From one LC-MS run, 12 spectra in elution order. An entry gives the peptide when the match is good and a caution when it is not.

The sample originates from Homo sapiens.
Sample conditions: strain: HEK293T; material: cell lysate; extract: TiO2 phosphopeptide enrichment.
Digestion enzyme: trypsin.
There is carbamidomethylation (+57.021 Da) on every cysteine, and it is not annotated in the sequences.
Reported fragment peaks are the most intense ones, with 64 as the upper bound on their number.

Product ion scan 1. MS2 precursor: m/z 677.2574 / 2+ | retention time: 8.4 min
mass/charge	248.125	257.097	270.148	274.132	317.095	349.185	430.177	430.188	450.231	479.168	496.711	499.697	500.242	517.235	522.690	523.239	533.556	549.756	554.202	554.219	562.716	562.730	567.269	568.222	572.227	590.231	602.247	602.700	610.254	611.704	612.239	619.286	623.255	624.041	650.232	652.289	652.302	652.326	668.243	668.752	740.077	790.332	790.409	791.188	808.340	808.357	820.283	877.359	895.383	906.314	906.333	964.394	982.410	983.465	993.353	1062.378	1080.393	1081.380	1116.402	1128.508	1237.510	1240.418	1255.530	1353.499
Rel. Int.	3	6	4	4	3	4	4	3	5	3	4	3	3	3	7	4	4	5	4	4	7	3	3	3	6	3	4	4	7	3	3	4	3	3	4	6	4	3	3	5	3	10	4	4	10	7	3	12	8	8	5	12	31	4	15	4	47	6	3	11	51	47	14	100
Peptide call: LCSSSS(ph)SDTSSR, tentative, 50%; else LCSSS(ph)SSDTSSR, tentative, 45%
Localization is not certain.
Neutral mass: 1352.500 Da
Ion assignments (first sequence):
  349.185 y3
  430.177 b4-H2O
  450.231 y4
  611.704 y11-H2O^2
  652.289 y6
  668.243 precursor-H2O^2
  808.340 y8-H3PO4
  895.383 y9-H3PO4
  906.314 y8
  982.410 y10-H3PO4
  993.353 y9
  1062.378 y10-H2O
  1080.393 y10
  1240.418 y11
  1353.499 precursor

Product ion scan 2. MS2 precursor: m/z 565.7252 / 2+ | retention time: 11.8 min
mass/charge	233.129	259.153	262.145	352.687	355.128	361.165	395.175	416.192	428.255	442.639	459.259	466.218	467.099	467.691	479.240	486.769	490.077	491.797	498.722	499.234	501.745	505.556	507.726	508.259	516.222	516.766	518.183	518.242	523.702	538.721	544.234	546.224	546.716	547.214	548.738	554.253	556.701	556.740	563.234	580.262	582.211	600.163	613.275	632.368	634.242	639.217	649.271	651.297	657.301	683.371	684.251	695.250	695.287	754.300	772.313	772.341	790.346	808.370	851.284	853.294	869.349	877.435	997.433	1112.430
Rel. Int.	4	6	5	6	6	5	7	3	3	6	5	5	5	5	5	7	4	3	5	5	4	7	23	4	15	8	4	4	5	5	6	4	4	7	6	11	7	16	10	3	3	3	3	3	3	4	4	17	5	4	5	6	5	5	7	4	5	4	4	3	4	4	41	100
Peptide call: QPSS(ph)PYEDK, fair, 75%; else QPS(ph)SPYEDK, speculative, 15%
Localization is not certain.
Neutral mass: 1129.436 Da
Ion assignments (first sequence):
  554.253 y4
  651.297 y5
  851.284 b7-H2O

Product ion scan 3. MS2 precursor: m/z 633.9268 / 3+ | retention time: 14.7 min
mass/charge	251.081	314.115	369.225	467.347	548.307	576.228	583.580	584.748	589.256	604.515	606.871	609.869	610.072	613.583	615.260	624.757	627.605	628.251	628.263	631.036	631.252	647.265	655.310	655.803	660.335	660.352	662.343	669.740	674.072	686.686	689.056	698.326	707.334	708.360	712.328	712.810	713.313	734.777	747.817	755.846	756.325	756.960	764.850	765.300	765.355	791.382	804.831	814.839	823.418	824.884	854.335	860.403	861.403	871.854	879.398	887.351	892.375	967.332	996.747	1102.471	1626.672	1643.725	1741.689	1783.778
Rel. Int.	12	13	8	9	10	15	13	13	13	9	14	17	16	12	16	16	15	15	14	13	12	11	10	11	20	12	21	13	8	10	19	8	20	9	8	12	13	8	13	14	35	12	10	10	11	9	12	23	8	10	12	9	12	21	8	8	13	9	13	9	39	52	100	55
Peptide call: GTDDSPKDS(ph)QEDLQER, fair, 80%; else GTDDS(ph)PKDSQEDLQER, speculative, 10%
Localization is not certain.
Neutral mass: 1898.759 Da
Ion assignments (first sequence):
  628.251 precursor-NH3^3
  660.335 y5
  707.334 y12-H3PO4^2
  712.810 y11^2
  713.313 y11^2 isotope
  734.777 b13^2
  747.817 y12-NH3^2
  756.325 y12^2
  764.850 y13-H3PO4^2
  765.355 y13-H3PO4^2 isotope
  804.831 y13-H2O^2
  854.335 b15-H2O^2
  1626.672 y13
  1643.725 y14-H3PO4
  1741.689 y14

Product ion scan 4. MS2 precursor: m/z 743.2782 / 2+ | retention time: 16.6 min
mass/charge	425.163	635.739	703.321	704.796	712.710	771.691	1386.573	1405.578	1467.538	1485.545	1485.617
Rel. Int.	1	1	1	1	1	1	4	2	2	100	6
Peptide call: SEGFDTY(ph)RCDR, speculative, 30%; else S(ph)EGFDTYRCDR, speculative, 20%; else SEGFDT(ph)YRCDR, speculative, 5%
Localization is not certain.
Neutral mass: 1484.542 Da
Ion assignments (first sequence):
  425.163 y5^2
  1485.545 precursor

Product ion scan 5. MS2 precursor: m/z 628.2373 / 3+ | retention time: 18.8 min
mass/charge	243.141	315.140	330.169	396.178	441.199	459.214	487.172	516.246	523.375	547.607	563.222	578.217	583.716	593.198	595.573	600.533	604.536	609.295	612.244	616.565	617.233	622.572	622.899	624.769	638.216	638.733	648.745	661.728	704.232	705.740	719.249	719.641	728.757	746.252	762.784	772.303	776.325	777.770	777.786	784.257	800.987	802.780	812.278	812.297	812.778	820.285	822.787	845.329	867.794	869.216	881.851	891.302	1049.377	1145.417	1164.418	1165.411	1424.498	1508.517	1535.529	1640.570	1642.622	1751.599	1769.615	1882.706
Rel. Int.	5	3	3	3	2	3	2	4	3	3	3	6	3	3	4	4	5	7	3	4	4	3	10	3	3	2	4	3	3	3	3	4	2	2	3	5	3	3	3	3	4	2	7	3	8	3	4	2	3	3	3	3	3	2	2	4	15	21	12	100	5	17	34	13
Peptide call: no confident match
Neutral mass: 1881.690 Da

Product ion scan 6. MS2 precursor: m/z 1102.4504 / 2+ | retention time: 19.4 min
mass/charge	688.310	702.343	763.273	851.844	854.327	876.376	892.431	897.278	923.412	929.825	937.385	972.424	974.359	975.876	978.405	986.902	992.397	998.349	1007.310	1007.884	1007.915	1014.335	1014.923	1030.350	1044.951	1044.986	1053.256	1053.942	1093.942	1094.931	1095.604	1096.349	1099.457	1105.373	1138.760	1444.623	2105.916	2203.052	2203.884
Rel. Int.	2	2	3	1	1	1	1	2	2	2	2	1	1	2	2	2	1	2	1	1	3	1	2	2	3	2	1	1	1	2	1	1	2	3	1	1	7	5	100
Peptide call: ASKTAENATS(ph)GETLEENEAGD, speculative, 30%; else ASKTAENAT(ph)SGETLEENEAGD, speculative, 20%; else ASKTAENATSGET(ph)LEENEAGD, speculative, 10%
Localization is not certain.
Neutral mass: 2202.886 Da
Ion assignments (first sequence):
  702.343 b7
  763.273 y7
  1093.942 precursor-NH3^2
  2203.884 precursor

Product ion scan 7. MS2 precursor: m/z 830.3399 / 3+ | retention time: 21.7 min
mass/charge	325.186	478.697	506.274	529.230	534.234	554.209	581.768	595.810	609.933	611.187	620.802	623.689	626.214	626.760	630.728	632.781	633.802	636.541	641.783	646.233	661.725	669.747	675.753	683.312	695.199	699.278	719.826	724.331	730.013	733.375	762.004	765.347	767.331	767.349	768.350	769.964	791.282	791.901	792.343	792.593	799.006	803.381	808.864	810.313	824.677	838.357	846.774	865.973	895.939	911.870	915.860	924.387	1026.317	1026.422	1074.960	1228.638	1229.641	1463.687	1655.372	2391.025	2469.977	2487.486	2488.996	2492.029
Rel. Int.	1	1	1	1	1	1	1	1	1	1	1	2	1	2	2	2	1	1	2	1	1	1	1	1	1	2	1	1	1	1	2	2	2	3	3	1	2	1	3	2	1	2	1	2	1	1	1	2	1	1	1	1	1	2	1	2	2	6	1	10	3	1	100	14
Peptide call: (pyro)-QESCS(ph)PHHPQVLAQQGSGSS(ph)PK, tentative, 45%; else (pyro)-QESCS(ph)PHHPQVLAQQGSGS(ph)SPK, speculative, 15%; else (pyro)-QES(ph)CSPHHPQVLAQQGSGSS(ph)PK, speculative, 10%; else (pyro)-QESCS(ph)PHHPQVLAQQGS(ph)GSSPK, speculative, 10%
Localization is not certain.
Neutral mass: 2487.998 Da
Ion assignments (first sequence):
  626.214 b10^2
  626.760 b11-H3PO4^2
  675.753 b11^2
  683.312 b12-H3PO4^2
  699.278 y7
  791.282 b7-H3PO4
  810.313 y8-NH3
  824.677 precursor-NH3^3
  915.860 b16-NH3^2
  924.387 b16^2
  1026.317 b8
  1026.422 y10
  1463.687 y14
  2488.996 precursor

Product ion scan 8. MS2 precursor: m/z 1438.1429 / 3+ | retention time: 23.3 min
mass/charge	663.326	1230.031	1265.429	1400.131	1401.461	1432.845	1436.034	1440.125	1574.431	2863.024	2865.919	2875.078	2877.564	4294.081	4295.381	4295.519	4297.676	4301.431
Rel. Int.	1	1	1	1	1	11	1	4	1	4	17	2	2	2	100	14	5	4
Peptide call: not identified
Neutral mass: 4311.407 Da

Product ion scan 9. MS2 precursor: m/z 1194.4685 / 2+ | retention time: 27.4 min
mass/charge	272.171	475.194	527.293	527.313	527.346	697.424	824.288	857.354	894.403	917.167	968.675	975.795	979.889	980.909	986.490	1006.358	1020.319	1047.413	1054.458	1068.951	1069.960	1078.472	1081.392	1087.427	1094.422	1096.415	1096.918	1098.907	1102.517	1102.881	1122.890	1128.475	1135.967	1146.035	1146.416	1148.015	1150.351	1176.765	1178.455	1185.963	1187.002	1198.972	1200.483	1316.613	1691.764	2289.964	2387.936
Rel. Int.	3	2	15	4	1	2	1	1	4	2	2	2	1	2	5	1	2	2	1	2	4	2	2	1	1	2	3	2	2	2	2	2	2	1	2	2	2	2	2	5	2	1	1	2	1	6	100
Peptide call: SNCLGT(ph)DEDSQDSSDGIPSAPR, tentative, 40%; else SNCLGTDEDS(ph)QDSSDGIPSAPR, speculative, 10%; else S(ph)NCLGTDEDSQDSSDGIPSAPR, speculative, 5%
Localization is not certain.
Neutral mass: 2386.922 Da
Ion assignments (first sequence):
  272.171 y2
  475.194 b4
  527.293 y5
  986.490 y10
  1185.963 precursor-NH3^2
  1316.613 y13
  2387.936 precursor

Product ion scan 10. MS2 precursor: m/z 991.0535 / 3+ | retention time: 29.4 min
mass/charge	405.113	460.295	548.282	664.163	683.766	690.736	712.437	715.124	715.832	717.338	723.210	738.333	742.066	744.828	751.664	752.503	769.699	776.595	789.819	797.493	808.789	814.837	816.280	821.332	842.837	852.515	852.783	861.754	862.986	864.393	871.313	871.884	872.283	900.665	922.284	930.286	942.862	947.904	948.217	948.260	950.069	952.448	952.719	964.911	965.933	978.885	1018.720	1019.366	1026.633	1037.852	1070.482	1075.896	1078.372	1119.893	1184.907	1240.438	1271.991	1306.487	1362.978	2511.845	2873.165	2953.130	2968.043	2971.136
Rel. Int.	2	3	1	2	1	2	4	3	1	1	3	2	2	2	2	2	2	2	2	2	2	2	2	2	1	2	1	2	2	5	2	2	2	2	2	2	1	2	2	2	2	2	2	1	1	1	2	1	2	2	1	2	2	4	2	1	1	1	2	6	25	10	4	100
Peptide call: ALFKPPEDS(ph)QDDESDS(ph)DAEEEQTTK, speculative, 20%; else ALFKPPEDSQDDES(ph)DS(ph)DAEEEQTTK, speculative, 15%; else ALFKPPEDS(ph)QDDES(ph)DSDAEEEQTTK, speculative, 15%
Localization is not certain.
Neutral mass: 2970.139 Da
Ion assignments (first sequence):
  460.295 b4
  548.282 b10-H3PO4^2
  717.338 y6-H2O
  864.393 y7
  2511.845 y21
  2971.136 precursor

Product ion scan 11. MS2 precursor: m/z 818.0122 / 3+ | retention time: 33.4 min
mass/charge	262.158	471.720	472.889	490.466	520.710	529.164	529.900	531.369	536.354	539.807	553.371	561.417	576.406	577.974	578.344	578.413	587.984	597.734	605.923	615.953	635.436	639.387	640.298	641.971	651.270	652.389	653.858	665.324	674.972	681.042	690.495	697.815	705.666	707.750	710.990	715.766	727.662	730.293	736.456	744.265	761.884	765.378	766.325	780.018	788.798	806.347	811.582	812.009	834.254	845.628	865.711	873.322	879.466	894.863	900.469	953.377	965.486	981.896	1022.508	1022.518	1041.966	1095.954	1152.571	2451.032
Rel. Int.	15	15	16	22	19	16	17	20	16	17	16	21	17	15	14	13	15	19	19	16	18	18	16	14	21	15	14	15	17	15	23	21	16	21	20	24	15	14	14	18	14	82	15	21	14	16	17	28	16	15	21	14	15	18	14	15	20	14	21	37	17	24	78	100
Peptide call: RNSEGS(ph)ELSCTEGSLTSSLDSR, tentative, 55%; else RNS(ph)EGSELSCTEGSLTSSLDSR, speculative, 30%
Localization is not certain.
Neutral mass: 2451.015 Da
Ion assignments (first sequence):
  471.720 b9-H3PO4^2
  520.710 b9^2
  697.815 y13-H2O^2
  715.766 b12^2
  765.378 y7
  812.009 precursor-H2O^3
  894.863 b16^2
  953.377 b8
  965.486 y9
  981.896 b18^2
  1022.508 y10
  1095.954 b20^2

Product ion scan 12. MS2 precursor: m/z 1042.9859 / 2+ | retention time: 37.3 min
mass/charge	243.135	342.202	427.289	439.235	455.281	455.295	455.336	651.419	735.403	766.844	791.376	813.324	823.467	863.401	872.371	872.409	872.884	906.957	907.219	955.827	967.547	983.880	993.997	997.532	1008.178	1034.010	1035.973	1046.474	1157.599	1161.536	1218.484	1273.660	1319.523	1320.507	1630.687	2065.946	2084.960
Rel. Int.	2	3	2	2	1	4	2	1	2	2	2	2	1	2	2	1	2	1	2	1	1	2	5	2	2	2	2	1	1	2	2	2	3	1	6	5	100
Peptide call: IEVLPVDTGAGGYSGNSGS(ph)PK, tentative, 60%; else IEVLPVDTGAGGYSGNS(ph)GSPK, speculative, 15%; else IEVLPVDTGAGGYS(ph)GNSGSPK, speculative, 10%
Localization is not certain.
Neutral mass: 2083.957 Da
Ion assignments (first sequence):
  243.135 b2
  342.202 b3
  455.281 b4
  651.419 b6
  766.844 y17-H3PO4^2
  813.324 y8
  872.371 y18^2
  993.997 precursor-H3PO4^2
  1218.484 y13
  1319.523 y14
  1630.687 y17
  2084.960 precursor